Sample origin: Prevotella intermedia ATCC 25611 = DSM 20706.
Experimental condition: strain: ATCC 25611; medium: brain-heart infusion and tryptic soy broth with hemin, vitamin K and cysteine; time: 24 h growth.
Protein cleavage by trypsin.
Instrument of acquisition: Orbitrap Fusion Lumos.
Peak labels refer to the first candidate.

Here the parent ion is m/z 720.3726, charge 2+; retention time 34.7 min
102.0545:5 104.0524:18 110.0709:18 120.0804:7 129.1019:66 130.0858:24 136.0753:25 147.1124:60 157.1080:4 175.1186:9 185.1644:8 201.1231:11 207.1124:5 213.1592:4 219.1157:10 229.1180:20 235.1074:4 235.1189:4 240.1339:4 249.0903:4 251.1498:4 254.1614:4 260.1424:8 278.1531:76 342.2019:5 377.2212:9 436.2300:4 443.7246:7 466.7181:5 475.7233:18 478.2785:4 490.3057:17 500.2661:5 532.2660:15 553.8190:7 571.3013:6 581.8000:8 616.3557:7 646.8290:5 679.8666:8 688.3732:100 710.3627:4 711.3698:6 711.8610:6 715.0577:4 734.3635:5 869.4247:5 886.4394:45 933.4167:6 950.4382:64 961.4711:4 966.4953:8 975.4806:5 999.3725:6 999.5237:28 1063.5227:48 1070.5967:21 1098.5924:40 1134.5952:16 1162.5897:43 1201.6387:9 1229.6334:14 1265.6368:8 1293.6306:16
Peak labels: immonium M 104.0524; y(1)-H2O 129.1019; y(1)-NH3 130.0858; immonium Y 136.0753; y(1) 147.1124; internal-LV-CO 185.1644; internal-DL-CO 201.1231; internal-LV 213.1592; internal-DL 229.1180; b(2) 254.1614; y(2)-H2O 260.1424; y(2) 278.1531; y(3) 377.2212; b(8)-H2O++ 466.7181; b(8)++ 475.7233; y(4) 490.3057; b(9)++ 532.2660; b(5) 571.3013; b(10)++ 581.8000; y(6)-H2O 688.3732; precursor-H2O++ 711.3698; precursor-NH3++ 711.8610; b(6) 734.3635; b(8)-CH4SO 886.4394; b(8)-NH3 933.4167; b(8) 950.4382; b(9)-CH4SO 999.5237; b(9) 1063.5227; b(10)-CH4SO 1098.5924; a(10) 1134.5952; b(10) 1162.5897; b(11)-CH4SO 1229.6334; a(11) 1265.6368; b(11) 1293.6306
Match: RPGLM(+15.99)YTDLVMK, confident
PTMs: oxidation on M5
Monoisotopic mass: 1438.7312 Da
Share of listed intensity explained: 81%
Measured neutral mass: 1438.731 Da